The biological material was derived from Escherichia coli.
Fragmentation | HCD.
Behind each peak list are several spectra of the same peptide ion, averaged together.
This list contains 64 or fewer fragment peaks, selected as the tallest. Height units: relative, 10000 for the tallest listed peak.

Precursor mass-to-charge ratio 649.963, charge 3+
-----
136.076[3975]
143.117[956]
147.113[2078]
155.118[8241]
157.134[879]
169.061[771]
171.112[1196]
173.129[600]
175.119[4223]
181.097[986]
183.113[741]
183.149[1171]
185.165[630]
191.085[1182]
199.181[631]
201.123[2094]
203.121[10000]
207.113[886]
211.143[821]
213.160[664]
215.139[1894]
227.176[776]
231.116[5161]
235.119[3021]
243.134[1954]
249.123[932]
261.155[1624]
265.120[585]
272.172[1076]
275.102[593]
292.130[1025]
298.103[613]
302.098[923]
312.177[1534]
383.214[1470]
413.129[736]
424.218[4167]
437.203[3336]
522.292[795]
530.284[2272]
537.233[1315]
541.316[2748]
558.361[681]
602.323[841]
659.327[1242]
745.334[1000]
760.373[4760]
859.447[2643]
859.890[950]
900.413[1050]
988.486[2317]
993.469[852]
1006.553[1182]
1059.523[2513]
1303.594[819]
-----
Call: VMVEGEDEAQ[Deamidated]VTEFAHR (very high)
PTMs: deamidation on Q10
Elemental formula: C82H126N22O31S
Calculated mass: 1946.8680 Da
Explained intensity: 40%
Source protein: Phosphoglucosamine mutase (glmM, P31120)
Residues: 421-437
Species: Escherichia coli
Peaks accounted for: 175.119 is y1, 203.121 is a2, 231.116 is b2, 302.098 is internal-GED, 312.177 is y2, 383.214 is y3, 530.284 is y4, 659.327 is y5, 745.334 is y13(2+), 760.373 is y6, 859.447 is y7, 988.486 is y8, 1059.523 is y9, 1303.594 is y11